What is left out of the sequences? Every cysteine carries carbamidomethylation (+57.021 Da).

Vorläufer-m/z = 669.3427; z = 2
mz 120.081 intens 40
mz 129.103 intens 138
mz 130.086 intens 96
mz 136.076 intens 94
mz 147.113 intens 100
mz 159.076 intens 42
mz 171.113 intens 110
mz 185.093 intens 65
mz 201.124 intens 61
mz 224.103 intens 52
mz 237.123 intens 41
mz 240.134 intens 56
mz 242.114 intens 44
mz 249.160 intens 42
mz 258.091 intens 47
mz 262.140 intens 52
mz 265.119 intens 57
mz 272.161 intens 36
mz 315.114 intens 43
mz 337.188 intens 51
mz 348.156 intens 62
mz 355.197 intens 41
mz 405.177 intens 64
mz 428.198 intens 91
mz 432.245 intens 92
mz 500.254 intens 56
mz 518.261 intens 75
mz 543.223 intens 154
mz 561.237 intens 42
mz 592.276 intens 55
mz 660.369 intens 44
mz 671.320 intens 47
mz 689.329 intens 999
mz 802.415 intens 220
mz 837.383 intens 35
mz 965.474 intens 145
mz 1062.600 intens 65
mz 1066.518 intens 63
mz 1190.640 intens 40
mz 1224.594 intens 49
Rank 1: IGTTYIPCGLDK (0.99)
Calculated mass: 1336.6697 Da | Precursor error: +0.9 ppm | Bond coverage: 10 of 11 | Protein match: Succinyl-CoA:coenzyme A transferase (cat1, Q185L6) | Taxon: Clostridioides difficile
Marked peaks:
mz 120.081 intens 40 n/a
mz 129.103 intens 138 y1-H2O
mz 130.086 intens 96 y1-NH3
mz 136.076 intens 94 Imm-Y
mz 147.113 intens 100 y1
mz 159.076 intens 42 internal GT
mz 171.113 intens 110 b2
mz 185.093 intens 65 n/a
mz 201.124 intens 61 n/a
mz 224.103 intens 52 n/a
mz 237.123 intens 41 internal TY-CO
mz 240.134 intens 56 n/a
mz 242.114 intens 44 n/a
mz 249.160 intens 42 n/a
mz 258.091 intens 47 internal PC
mz 262.140 intens 52 y2
mz 265.119 intens 57 internal TY
mz 272.161 intens 36 b3
mz 315.114 intens 43 internal PCG
mz 337.188 intens 51 n/a
mz 348.156 intens 62 n/a
mz 355.197 intens 41 b4-H2O
mz 405.177 intens 64 n/a
mz 428.198 intens 91 internal IPCG
mz 432.245 intens 92 y4
mz 500.254 intens 56 n/a
mz 518.261 intens 75 b5-H2O
mz 543.223 intens 154 internal PCGLD
mz 561.237 intens 42 n/a
mz 592.276 intens 55 y5
mz 660.369 intens 44 n/a
mz 671.320 intens 47 y6-H2O
mz 689.329 intens 999 y6
mz 802.415 intens 220 y7
mz 837.383 intens 35 n/a
mz 965.474 intens 145 y8
mz 1062.600 intens 65 n/a
mz 1066.518 intens 63 y9
mz 1190.640 intens 40 n/a
mz 1224.594 intens 49 y11

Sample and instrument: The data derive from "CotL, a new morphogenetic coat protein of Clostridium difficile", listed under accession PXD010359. Biological source: Clostridioides difficile 630. Enzymatic digestion was performed using trypsin. Instrument: Q Exactive HF; fragmentation: HCD.